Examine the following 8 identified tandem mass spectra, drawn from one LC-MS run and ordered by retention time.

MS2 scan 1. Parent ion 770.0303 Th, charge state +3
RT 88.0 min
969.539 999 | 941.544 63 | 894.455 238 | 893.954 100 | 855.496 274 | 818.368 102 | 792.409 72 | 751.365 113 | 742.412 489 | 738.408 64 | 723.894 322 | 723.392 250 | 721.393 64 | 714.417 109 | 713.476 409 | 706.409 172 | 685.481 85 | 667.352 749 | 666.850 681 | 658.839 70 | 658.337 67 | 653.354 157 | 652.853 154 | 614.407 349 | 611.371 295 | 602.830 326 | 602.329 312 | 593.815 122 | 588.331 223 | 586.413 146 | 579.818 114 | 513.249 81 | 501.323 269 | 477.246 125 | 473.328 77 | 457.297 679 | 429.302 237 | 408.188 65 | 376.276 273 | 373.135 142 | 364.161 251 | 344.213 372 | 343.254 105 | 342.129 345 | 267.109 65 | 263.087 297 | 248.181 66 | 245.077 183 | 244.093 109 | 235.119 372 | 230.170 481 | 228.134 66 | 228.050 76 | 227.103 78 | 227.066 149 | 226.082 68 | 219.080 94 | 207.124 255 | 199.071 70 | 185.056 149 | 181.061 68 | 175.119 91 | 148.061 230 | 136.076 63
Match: [+229.1629]-NIPGMLNPHELPEDMQDE [confident]
Share of listed intensity explained: 70% | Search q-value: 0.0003 | Organism: Drosophila melanogaster
Peak labels: 148.061 [y1]; 263.087 [y2]; 344.213 [b1]; 457.297 [b2]; 611.371 [b4]; 742.412 [b5]; 855.496 [b6]; 969.539 [b7]; 602.329 [b9 2+]; 666.850 [b10 2+]; 723.392 [b11 2+]; 893.954 [b14 2+]; 245.077 [y2-H2O]; 373.135 [y3-H2O]; 593.815 [b9-NH3 2+]; 658.337 [b10-NH3 2+]; 429.302 [a2]; 714.417 [a5]; 941.544 [a7]; 207.124 [int(PH-CO)]; 227.103 [int(PE)]; 228.134 [int(LN)]; 235.119 [int(PH)]; 244.093 [int(QD)]; 267.109 [int(HE)]; 342.129 [int(PED)]; 364.161 [int(PHE)]; 477.246 [int(PHEL)]; 513.249 [int(PGMLN)]; 230.170 [intact tag]; 602.830 [b9 2+ isotope]; 658.839 [b10-NH3 2+ isotope]; 667.352 [b10 2+ isotope]; 723.894 [b11 2+ isotope]

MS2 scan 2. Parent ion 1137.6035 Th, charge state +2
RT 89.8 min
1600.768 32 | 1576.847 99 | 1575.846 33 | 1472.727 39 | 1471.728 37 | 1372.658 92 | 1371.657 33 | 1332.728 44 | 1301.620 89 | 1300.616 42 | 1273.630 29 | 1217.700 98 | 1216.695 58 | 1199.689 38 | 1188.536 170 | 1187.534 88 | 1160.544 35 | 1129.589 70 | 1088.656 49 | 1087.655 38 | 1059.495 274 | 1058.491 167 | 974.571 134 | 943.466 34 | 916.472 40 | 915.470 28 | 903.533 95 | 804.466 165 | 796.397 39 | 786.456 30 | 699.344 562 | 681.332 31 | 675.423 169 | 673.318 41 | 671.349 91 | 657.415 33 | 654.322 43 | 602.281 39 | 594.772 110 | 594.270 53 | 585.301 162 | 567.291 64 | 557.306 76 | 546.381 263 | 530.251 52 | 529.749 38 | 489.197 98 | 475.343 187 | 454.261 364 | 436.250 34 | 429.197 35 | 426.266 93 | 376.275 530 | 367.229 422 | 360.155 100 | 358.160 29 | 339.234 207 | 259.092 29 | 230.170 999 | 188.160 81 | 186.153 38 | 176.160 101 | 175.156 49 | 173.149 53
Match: [+229.1629]-HSMNPFDEIAVEEAVK[+229.1629] [fairly confident]
Share of listed intensity explained: 77% | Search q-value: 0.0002 | Organism: Drosophila melanogaster
Peak labels: 376.275 [y1]; 475.343 [y2]; 546.381 [y3]; 675.423 [y4]; 804.466 [y5]; 903.533 [y6]; 974.571 [y7]; 1087.655 [y8]; 1216.695 [y9]; 1575.846 [y12]; 367.229 [b1]; 454.261 [b2]; 585.301 [b3]; 699.344 [b4]; 796.397 [b5]; 943.466 [b6]; 1058.491 [b7]; 1187.534 [b8]; 594.270 [b8 2+]; 1300.616 [b9]; 1371.657 [b10]; 657.415 [y4-H2O]; 786.456 [y5-H2O]; 436.250 [b2-H2O]; 567.291 [b3-H2O]; 681.332 [b4-H2O]; 339.234 [a1]; 426.266 [a2]; 557.306 [a3]; 671.349 [a4]; 915.470 [a6]; 259.092 [int(EE)]; 358.160 [int(DEI)]; 360.155 [int(PFD)]; 429.197 [int(DEIA)]; 489.197 [int(PFDE)]; 602.281 [int(PFDEI)]; 673.318 [int(PFDEIA)]; 230.170 [intact tag]; 1088.656 [y8 isotope]

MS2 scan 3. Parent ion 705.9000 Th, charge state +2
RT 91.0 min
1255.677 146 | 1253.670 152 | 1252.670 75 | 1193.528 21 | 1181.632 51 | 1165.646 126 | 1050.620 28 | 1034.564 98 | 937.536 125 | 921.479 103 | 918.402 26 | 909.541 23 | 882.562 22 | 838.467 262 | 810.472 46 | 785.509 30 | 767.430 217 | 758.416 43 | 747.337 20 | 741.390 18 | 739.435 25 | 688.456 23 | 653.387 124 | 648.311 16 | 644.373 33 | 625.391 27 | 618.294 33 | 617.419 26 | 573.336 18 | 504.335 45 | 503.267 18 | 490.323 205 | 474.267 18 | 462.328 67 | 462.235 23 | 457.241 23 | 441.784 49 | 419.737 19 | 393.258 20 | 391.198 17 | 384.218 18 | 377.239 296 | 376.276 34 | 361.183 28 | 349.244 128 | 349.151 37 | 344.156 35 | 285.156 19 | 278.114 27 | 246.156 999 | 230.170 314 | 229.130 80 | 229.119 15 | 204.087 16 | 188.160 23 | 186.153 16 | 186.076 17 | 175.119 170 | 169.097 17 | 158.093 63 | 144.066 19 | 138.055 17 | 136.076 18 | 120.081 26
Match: [+229.1629]-FIYNAVLDAR [confident]
Share of listed intensity explained: 80% | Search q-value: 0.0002 | Organism: Drosophila melanogaster
Peak labels: 175.119 [y1]; 246.156 [y2]; 361.183 [y3]; 474.267 [y4]; 573.336 [y5]; 644.373 [y6]; 758.416 [y7]; 921.479 [y8]; 1034.564 [y9]; 377.239 [b1]; 490.323 [b2]; 653.387 [b3]; 767.430 [b4]; 838.467 [b5]; 937.536 [b6]; 1050.620 [b7]; 1165.646 [b8]; 158.093 [y1-NH3]; 229.130 [y2-NH3]; 344.156 [y3-NH3]; 457.241 [y4-NH3]; 741.390 [y7-NH3]; 349.244 [a1]; 462.328 [a2]; 625.391 [a3]; 739.435 [a4]; 810.472 [a5]; 909.541 [a6]; 229.119 [int(LD)]; 278.114 [int(YN)]; 285.156 [int(NAV)]; 349.151 [int(YNA)]; 391.198 [int(IYN)]; 462.235 [int(IYNA)]; 120.081 [immonium F]; 136.076 [immonium Y]; 230.170 [intact tag]

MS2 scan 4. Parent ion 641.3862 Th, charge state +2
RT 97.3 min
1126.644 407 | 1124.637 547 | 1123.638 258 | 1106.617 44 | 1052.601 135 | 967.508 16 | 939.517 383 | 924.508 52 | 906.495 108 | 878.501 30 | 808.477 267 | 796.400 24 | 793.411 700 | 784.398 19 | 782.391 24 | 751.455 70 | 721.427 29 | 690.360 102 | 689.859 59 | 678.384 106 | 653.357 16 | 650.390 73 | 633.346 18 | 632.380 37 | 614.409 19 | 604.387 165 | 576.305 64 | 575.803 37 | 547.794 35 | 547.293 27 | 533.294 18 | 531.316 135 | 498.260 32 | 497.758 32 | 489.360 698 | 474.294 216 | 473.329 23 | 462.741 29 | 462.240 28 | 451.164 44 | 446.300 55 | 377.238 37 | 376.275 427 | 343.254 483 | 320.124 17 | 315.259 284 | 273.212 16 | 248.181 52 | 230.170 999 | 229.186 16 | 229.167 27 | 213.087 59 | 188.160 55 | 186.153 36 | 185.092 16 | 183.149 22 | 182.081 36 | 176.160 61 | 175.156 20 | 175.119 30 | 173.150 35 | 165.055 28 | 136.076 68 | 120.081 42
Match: [+229.1629]-LMGFDIK[+229.1629] [confident]
Share of listed intensity explained: 66% | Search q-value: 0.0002
Peak labels: 376.275 [y1]; 489.360 [y2]; 604.387 [y3]; 751.455 [y4]; 808.477 [y5]; 939.517 [y6]; 343.254 [b1]; 474.294 [b2]; 531.316 [b3]; 678.384 [b4]; 793.411 [b5]; 906.495 [b6]; 315.259 [a1]; 446.300 [a2]; 650.390 [a4]; 878.501 [a6]; 632.380 [precursor-H2O 2+]; 320.124 [int(GFD)]; 451.164 [int(MGFD)]; 120.081 [immonium F]; 230.170 [intact tag]

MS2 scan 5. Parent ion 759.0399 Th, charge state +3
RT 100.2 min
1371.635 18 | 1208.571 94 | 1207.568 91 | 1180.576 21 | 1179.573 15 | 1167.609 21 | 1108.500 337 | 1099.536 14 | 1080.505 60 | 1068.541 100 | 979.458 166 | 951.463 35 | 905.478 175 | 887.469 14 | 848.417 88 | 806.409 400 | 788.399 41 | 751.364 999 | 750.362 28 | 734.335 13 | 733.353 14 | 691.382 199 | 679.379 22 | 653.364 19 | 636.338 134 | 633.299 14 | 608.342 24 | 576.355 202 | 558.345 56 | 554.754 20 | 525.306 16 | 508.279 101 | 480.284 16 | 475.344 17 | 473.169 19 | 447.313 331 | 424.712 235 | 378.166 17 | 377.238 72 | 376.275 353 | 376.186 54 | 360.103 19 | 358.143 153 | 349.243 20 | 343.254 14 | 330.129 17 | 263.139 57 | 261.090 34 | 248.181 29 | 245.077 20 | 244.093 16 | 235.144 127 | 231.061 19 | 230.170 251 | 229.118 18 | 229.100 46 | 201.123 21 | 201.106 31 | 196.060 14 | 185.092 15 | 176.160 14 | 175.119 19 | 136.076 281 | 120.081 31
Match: [+229.1629]-FMQDPMEVYVDDEAK[+229.1629] [confident]
Share of listed intensity explained: 91% | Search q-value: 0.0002 | Organism: Drosophila melanogaster
Peak labels: 376.275 [y1]; 447.313 [y2]; 576.355 [y3]; 691.382 [y4]; 806.409 [y5]; 905.478 [y6]; 1068.541 [y7]; 1167.609 [y8]; 377.238 [b1]; 508.279 [b2]; 636.338 [b3]; 751.364 [b4]; 848.417 [b5]; 979.458 [b6]; 1108.500 [b7]; 1207.568 [b8]; 558.345 [y3-H2O]; 788.399 [y5-H2O]; 887.469 [y6-H2O]; 733.353 [b4-H2O]; 734.335 [b4-NH3]; 349.243 [a1]; 480.284 [a2]; 608.342 [a3]; 951.463 [a6]; 1080.505 [a7]; 1179.573 [a8]; 201.106 [int(PM-CO)]; 201.123 [int(EV-CO)]; 229.100 [int(PM)]; 229.118 [int(EV)]; 231.061 [int(DD)]; 235.144 [int(VY-CO)]; 244.093 [int(QD)]; 245.077 [int(DE)]; 261.090 [int(ME)]; 263.139 [int(VY)]; 330.129 [int(VDD)]; 358.143 [int(PME)]; 360.103 [int(DDE)]; 378.166 [int(YVD)]; 473.169 [int(DPME)]; 120.081 [immonium F]; 136.076 [immonium Y]; 230.170 [intact tag]; 1180.576 [a8 isotope]; 1208.571 [b8 isotope]

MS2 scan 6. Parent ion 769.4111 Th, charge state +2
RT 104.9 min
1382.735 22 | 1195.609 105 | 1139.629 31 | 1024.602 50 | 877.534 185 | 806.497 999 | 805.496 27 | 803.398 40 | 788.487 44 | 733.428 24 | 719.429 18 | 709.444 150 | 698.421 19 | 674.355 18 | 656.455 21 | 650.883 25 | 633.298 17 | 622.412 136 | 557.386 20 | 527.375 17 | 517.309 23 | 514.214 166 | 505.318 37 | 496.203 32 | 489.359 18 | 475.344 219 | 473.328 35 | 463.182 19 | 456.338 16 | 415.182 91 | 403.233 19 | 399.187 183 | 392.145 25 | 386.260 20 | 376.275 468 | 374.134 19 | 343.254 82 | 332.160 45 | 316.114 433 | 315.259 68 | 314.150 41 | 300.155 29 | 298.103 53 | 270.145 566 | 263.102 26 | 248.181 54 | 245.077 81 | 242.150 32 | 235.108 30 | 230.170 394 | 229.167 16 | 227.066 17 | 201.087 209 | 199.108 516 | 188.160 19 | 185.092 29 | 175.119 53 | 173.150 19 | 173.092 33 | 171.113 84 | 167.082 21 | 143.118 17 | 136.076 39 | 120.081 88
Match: [+42.0106]-GVAEDFAPSFVK[+229.1629] [confident]
Share of listed intensity explained: 86% | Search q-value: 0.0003
Peak labels: 376.275 [y1]; 475.344 [y2]; 622.412 [y3]; 709.444 [y4]; 806.497 [y5]; 877.534 [y6]; 1024.602 [y7]; 1139.629 [y8]; 199.108 [b2]; 270.145 [b3]; 399.187 [b4]; 514.214 [b5]; 788.487 [y5-H2O]; 496.203 [b5-H2O]; 171.113 [a2]; 242.150 [a3]; 167.082 [int(PS-H2O)]; 173.092 [int(AE-CO)]; 185.092 [int(PS)]; 201.087 [int(AE)]; 227.066 [int(ED-H2O)]; 235.108 [int(SF)]; 245.077 [int(ED)]; 263.102 [int(DF)]; 298.103 [int(AED-H2O)]; 300.155 [int(VAE)]; 314.150 [int(PSF-H2O)]; 316.114 [int(AED)]; 332.160 [int(PSF)]; 374.134 [int(EDF-H2O)]; 392.145 [int(EDF)]; 415.182 [int(VAED)]; 463.182 [int(AEDF)]; 120.081 [immonium F]; 230.170 [intact tag]

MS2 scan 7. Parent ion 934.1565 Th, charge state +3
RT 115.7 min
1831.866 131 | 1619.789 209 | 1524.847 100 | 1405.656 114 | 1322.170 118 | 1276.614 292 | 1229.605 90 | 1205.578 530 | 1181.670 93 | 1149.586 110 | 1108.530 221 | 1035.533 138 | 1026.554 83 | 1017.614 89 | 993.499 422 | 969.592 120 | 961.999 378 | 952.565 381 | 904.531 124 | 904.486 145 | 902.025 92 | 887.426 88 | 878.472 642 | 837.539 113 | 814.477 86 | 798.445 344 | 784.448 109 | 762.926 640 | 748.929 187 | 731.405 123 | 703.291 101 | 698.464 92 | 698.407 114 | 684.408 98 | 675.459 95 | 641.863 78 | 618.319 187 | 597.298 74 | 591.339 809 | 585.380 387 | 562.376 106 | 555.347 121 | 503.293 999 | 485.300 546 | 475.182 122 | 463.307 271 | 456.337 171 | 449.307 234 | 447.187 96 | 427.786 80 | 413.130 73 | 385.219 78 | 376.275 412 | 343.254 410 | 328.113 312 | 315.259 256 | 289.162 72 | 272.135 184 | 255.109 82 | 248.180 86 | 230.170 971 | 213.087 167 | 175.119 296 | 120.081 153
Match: [+229.1629]-ILELRDPDTLEAPDDFIDTINR [confident]
Share of listed intensity explained: 81% | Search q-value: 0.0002 | Organism: Drosophila melanogaster
Peak labels: 175.119 [y1]; 289.162 [y2]; 503.293 [y4]; 618.319 [y5]; 731.405 [y6]; 878.472 [y7]; 993.499 [y8]; 1108.530 [y9]; 1205.578 [y10]; 1276.614 [y11]; 1405.656 [y12]; 1619.789 [y14]; 1831.866 [y16]; 1229.605 [y21 2+]; 343.254 [b1]; 456.337 [b2]; 585.380 [b3]; 698.464 [b4]; 427.786 [b5 2+]; 969.592 [b6]; 485.300 [b6 2+]; 1181.670 [b8]; 591.339 [b8 2+]; 641.863 [b9 2+]; 698.407 [b10 2+]; 1524.847 [b11]; 762.926 [b11 2+]; 798.445 [b12 2+]; 904.486 [b14 2+]; 961.999 [b15 2+]; 1035.533 [b16 2+]; 1149.586 [b18 2+]; 272.135 [y2-NH3]; 385.219 [y3-NH3]; 837.539 [b5-NH3]; 952.565 [b6-NH3]; 315.259 [a1]; 213.087 [int(DP)]; 328.113 [int(DPD)]; 475.182 [int(PDDF)]; 703.291 [int(PDDFID)]; 120.081 [immonium F]; 230.170 [intact tag]

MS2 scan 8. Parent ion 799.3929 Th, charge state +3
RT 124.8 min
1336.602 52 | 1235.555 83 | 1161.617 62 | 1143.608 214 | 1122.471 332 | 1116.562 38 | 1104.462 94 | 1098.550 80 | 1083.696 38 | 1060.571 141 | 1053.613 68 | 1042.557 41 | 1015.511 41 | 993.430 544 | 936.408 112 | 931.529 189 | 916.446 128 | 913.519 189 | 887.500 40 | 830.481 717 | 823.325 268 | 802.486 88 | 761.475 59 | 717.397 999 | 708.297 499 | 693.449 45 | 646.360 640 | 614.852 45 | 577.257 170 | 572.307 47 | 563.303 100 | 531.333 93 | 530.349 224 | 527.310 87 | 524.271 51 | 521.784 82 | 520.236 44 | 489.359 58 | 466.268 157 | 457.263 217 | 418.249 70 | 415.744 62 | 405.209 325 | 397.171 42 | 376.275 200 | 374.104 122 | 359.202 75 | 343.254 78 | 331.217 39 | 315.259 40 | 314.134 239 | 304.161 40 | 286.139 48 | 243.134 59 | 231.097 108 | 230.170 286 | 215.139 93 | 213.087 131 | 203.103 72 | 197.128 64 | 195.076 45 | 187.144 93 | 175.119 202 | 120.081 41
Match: [+229.1629]-TSIDALTETLEGLDMGDTER [confident]
Share of listed intensity explained: 74% | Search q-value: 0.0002 | Organism: Drosophila melanogaster
Peak labels: 175.119 [y1]; 304.161 [y2]; 405.209 [y3]; 520.236 [y4]; 577.257 [y5]; 708.297 [y6]; 823.325 [y7]; 936.408 [y8]; 993.430 [y9]; 1122.471 [y10]; 1235.555 [y11]; 1336.602 [y12]; 331.217 [b1]; 418.249 [b2]; 531.333 [b3]; 646.360 [b4]; 717.397 [b5]; 830.481 [b6]; 931.529 [b7]; 1060.571 [b8]; 1161.617 [b9]; 1104.462 [y10-H2O]; 913.519 [b7-H2O]; 1042.557 [b8-H2O]; 1143.608 [b9-H2O]; 802.486 [a6]; 187.144 [int(LT-CO)]; 197.128 [int(LT-H2O)]; 203.103 [int(TE-CO)]; 213.087 [int(TE-H2O)]; 215.139 [int(LT)]; 231.097 [int(TE)]; 243.134 [int(LE)]; 286.139 [int(GLD)]; 230.170 [intact tag]

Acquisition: The sample derives from Drosophila melanogaster. Cleavage enzyme: trypsin. The instrument was Orbitrap Fusion, and the fragmentation method was HCD.